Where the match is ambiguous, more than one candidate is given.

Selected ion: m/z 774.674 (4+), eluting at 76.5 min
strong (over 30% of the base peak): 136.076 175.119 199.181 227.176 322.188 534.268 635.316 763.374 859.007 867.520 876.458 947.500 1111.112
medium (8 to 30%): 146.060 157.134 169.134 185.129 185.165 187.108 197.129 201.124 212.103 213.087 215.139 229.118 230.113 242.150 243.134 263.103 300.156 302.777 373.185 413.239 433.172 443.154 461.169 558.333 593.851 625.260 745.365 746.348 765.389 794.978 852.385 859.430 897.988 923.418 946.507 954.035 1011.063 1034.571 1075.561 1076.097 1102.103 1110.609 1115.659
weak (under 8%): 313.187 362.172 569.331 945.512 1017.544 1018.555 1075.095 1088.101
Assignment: ILEGLGVKVDRPTPLQW[Trp->Kynurenin]NQAIQTPDFR
Probability correct: 0.90
Modifications: oxidation to kynurenine on W17; Elemental formula: C139H223N39O41; Theoretical neutral mass: 3094.6564 Da; Backbone bonds with an ion: 14 of 26; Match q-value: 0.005
Matched peaks:
157.134	internal AI-CO
175.119	y1
185.129	internal AI
199.181	a2
212.103	internal QT-H2O
213.087	internal PD
215.139	internal LE-CO
227.176	b2
230.113	internal QT
242.150	internal LQ
243.134	internal LE
263.103	internal DF
300.156	internal LEG
313.187	internal QAI
322.188	y2
373.185	y6-H2O²⁺
413.239	b4
534.268	y4
635.316	y5
745.365	y6-H2O
746.348	y6-NH3
763.374	y6
794.978	b15²⁺
859.007	b16²⁺
859.430	y14²⁺
876.458	y7
947.500	y8
954.035	b17²⁺
1011.063	b18²⁺
1075.095	b19²⁺
1075.561	y9
1102.103	b20-NH3²⁺
1110.609	b20²⁺
1111.112	b20²⁺ 13C

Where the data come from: Ancient dental calculus from individuals at archaeological sites in the Eastern Eurasian steppe was analysed by shotgun proteomics to detect dietary milk proteins. The aim was to date the onset of ruminant and horse dairying across about 5000 years. The sample: organism: Homo sapiens (ancient); material: dental calculus; extract: demineralized, SP3 protein extraction. Protease for the digest: trypsin. Instrument of acquisition: Q Exactive.